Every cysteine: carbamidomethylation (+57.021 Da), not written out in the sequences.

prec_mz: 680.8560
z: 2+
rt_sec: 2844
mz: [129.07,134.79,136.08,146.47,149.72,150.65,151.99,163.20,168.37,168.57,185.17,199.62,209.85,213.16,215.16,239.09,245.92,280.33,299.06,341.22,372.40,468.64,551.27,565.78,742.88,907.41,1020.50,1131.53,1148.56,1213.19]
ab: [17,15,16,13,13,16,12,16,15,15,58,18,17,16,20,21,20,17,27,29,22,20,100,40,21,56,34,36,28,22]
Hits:
* LVQINNQPCFK, 0.90
Modified residues: only the fixed ones
Theoretical neutral mass: 1359.6969 Da
Matched intensity: 46%
Cleavages seen: 4 of 10
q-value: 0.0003
Precursor neutral mass: 1359.697 Da
Explained peaks: y4 (551.27), a2 (185.17), y7 (907.41), y9-NH3 (1131.53), y8 (1020.50), b3 (341.22), y9 (1148.56), b2 (213.16)

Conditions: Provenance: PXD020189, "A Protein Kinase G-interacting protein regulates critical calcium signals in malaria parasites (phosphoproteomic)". The origin of the sample is Plasmodium berghei ANKA. Sample conditions: strain: ANKA. Digestion was done with trypsin. Data acquired on Orbitrap Fusion Lumos.